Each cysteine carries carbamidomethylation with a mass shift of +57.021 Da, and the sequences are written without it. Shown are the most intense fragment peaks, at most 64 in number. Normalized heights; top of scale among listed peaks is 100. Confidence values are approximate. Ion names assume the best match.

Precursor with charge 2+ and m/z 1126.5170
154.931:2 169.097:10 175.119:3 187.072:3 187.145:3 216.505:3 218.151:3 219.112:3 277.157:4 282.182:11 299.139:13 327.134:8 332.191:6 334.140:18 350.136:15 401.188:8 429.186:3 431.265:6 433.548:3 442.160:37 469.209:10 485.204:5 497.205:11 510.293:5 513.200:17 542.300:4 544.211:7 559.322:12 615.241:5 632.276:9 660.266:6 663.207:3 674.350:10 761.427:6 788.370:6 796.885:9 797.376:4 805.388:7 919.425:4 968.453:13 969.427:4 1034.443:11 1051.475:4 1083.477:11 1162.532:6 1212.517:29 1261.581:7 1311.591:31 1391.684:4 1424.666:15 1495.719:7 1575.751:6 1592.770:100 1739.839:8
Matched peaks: 218.151: y2 +AK, 332.191: y3 +N, 431.265: y4 +V, 559.322: y5 +Q, 674.350: y6 +N(+0.98), 805.388: y7 +M, 968.453: y8 +Y, 1083.477: y9 +D, 1212.517: y10 +E, 1311.591: y11 +V, 1424.666: y12 +I, 1495.719: y13 +A, 1592.770: y14 +P, 796.885: y14^2+, 1739.839: y15 +F, 327.134: b2 +YY, 442.160: b3 +D, 513.200: b4 +A, 660.266: b5 +F, 542.300: y5-17, 788.370: y7-17, 1575.751: y14-17, 299.139: a2, 485.204: a4, 632.276: a5, 169.097: int(PA), 187.072: int(DA), 219.112: int(AF), 282.182: int(PAI), 334.140: int(DAF), 350.136: int(YDA), 497.205: int(YDAF), 510.293: int(PAIVE)
Rank 1: YYDAFPAIVEDYMN(+0.98)QVNAK
Reliability: 0.98
Precursor error: +2.3 ppm; Bonds covered: 16 of 18; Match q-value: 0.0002; Taxon: Anaerostipes caccae; Measured neutral mass: 2251.019 Da; Order not fixed by the main ion series: A18-K19

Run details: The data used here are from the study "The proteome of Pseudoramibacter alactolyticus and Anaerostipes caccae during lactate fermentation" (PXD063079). Organisms in this study: Anaerostipes caccae and Pseudoramibacter alactolyticus. Conditions of this sample: material: cells; time: mid-exponential phase. Enzyme: trypsin. These are HCD spectra acquired on Q Exactive.